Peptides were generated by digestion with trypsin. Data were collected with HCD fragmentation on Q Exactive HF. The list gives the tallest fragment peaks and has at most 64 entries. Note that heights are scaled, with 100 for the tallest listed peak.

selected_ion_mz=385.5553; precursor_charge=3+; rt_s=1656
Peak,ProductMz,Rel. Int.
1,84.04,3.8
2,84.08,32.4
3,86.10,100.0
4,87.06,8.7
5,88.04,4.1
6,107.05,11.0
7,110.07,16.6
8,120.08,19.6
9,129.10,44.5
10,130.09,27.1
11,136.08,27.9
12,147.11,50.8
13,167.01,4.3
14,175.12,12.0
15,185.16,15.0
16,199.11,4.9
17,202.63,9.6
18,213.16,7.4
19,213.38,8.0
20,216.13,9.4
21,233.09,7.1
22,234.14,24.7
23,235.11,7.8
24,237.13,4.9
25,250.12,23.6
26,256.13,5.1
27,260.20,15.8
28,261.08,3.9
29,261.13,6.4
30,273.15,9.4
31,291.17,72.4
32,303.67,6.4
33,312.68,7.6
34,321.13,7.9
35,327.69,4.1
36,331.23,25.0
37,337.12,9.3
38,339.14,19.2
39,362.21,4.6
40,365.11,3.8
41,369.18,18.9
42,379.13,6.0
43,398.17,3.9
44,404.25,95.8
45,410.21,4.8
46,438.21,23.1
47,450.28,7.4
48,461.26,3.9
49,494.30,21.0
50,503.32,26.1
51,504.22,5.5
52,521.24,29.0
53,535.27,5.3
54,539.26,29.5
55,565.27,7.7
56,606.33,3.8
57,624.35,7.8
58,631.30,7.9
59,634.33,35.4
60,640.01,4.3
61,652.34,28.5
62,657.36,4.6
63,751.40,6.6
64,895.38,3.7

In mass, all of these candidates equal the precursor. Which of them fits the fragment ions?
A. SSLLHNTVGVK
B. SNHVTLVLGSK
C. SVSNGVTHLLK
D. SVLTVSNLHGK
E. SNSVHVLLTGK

B
Ion matches (b and y): 3 for A, 12 for B, 2 for C, 1 for D and 1 for E.

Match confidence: secure, 99%
Peak annotations: 86.10 -> imm L/I; 404.25 -> y4; 291.17 -> y3; 147.11 -> y1; 129.10 -> y1-H2O; 634.33 -> b6-H2O; 84.08 -> imm K-NH3; 539.26 -> b5; 521.24 -> b5-H2O; 652.34 -> b6; 130.09 -> y1-NH3; 503.32 -> y5; 234.14 -> y2; 438.21 -> b4; 339.14 -> b3; 110.07 -> imm H; 185.16 -> int. LV-CO; 202.63 -> y4++; 273.15 -> y3-H2O; 216.13 -> y2-H2O; 87.06 -> imm N; 321.13 -> b3-H2O; 624.35 -> a6; 213.16 -> int. LV; 751.40 -> b7; 261.13 -> b5-H2O++; 237.13 -> int. HV; 410.21 -> a4; 461.26 -> b9++